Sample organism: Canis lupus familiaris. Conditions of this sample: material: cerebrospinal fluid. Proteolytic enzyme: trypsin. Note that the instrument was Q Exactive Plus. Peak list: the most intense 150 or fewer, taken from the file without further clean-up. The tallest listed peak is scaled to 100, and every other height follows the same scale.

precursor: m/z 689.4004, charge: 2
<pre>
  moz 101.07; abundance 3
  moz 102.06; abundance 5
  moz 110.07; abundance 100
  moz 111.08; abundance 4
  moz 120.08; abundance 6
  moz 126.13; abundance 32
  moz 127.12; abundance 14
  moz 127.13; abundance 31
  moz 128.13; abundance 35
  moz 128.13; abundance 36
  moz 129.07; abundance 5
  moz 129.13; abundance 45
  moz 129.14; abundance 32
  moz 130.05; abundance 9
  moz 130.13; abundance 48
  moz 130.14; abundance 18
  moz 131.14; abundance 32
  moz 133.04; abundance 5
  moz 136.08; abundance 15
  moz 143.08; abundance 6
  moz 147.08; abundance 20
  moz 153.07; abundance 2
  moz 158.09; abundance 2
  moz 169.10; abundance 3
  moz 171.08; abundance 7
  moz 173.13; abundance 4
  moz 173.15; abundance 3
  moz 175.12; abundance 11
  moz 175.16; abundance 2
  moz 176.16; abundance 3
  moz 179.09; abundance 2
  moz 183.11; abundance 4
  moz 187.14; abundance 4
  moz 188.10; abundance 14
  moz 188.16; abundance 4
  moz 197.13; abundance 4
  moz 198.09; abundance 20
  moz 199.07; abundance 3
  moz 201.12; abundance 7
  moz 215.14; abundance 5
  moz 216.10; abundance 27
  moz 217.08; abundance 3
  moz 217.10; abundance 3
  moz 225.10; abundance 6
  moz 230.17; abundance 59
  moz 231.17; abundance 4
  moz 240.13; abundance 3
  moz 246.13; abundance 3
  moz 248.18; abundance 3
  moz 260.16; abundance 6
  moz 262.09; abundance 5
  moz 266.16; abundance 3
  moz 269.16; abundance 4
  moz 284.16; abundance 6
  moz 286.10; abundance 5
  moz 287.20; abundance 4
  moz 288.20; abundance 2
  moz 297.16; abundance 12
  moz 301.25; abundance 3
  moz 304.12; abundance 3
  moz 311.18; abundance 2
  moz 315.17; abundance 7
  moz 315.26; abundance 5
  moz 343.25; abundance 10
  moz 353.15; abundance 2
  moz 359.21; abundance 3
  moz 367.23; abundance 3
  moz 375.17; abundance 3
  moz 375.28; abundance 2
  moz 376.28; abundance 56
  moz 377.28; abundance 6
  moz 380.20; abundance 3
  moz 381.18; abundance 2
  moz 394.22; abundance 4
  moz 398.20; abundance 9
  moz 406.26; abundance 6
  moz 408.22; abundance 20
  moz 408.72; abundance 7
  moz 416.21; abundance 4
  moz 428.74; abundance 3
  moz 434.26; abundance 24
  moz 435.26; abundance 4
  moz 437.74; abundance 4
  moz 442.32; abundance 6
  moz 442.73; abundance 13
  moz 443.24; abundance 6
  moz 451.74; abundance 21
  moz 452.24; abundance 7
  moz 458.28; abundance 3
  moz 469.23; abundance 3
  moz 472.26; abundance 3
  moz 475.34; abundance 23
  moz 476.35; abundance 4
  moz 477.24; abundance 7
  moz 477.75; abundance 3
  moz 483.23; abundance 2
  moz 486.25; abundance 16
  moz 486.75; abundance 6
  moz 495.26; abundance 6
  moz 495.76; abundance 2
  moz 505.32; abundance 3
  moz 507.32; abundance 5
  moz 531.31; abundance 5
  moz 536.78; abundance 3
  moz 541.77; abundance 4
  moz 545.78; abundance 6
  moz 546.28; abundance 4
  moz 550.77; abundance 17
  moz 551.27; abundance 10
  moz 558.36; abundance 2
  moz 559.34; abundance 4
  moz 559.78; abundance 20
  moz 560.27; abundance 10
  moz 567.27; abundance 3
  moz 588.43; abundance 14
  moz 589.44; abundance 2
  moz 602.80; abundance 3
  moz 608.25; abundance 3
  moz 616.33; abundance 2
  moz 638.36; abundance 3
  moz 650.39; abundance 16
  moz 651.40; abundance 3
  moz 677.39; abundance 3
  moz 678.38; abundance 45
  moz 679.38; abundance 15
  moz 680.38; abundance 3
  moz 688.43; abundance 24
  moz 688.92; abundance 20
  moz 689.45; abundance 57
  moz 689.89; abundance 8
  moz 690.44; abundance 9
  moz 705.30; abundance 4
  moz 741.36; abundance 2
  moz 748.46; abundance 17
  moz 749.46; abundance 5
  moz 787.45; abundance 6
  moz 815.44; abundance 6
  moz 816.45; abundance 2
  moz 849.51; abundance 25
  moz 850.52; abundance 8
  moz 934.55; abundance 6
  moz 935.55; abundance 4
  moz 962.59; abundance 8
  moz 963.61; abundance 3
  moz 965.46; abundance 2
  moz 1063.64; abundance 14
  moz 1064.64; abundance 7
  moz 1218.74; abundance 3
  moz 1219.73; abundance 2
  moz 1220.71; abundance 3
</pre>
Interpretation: NTVTLTC[Carbamidomethyl]LVK[TMT6plex]
Probability correct: 0.99
PTMs: carbamidomethylation on C7 and a TMT 6/10/11-plex tag on K10
Molecular formula: C57[13C]4H109N14[15N]O18S
Backbone bonds with an ion: 8 of 9
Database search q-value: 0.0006
Measured neutral mass: 1376.786 Da
Peak assignments:
126.13  tag reporter
127.12  tag reporter
127.13  tag reporter
128.13  tag reporter
128.13  tag reporter
129.13  tag reporter
129.14  tag reporter
130.13  tag reporter
130.14  tag reporter
131.14  tag reporter
133.04  imm(C(cam))
188.10  a2
198.09  b2-H2O
199.07  b2-NH3
216.10  b2
217.10  b2 isotope
230.17  whole tag
231.17  whole tag isotope
297.16  b3-H2O
315.17  b3
375.17  int LTC[Carbamidomethyl]
376.28  y1
377.28  y1 isotope
398.20  b4-H2O
416.21  b4
475.34  y2
476.35  y2 isotope
588.43  y3
748.46  y4
749.46  y4 isotope
849.51  y5
962.59  y6
1063.64  y7
1064.64  y7 isotope